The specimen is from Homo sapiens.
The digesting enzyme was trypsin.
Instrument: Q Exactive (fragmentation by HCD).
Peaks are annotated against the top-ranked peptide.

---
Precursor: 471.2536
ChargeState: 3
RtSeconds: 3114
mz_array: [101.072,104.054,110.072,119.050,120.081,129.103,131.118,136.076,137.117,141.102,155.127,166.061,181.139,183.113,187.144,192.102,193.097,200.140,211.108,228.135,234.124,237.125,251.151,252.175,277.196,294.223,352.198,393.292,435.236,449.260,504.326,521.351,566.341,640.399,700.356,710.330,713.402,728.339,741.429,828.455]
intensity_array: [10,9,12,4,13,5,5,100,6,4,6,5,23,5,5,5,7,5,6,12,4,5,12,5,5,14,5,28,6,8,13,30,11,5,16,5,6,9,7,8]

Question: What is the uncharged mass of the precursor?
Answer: 1410.739 Da, obtained as 3 × (m/z − 1.00728).

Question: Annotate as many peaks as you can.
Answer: 181.139 [y1]; 294.223 [y2]; 393.292 [y3]; 521.351 [y4]; 741.429 [y6]; 828.455 [y7]; 251.151 [b2]; 352.198 [b3]; 728.339 [b7]; 277.196 [y2-NH3]; 504.326 [y4-NH3]; 435.236 [b4-H2O]; 710.330 [b7-H2O]; 200.140 [int QV-CO]; 228.135 [int QV]; 101.072 [immonium Q]; 104.054 [immonium M]; 110.072 [immonium H]; 136.076 [immonium Y]

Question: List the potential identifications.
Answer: IHTTMSGYQVLR[Label:13C(6)]
Posterior probability: 0.99
Could also be: none

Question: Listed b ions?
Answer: b2, b3 and b7.

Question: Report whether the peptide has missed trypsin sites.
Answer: None.

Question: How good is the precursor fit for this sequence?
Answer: Expected m/z 471.2534; deviation +0.3 ppm.

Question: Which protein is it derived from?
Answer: Nucleolar protein 6 (NOL6, Q9H6R4), residues 365 to 376.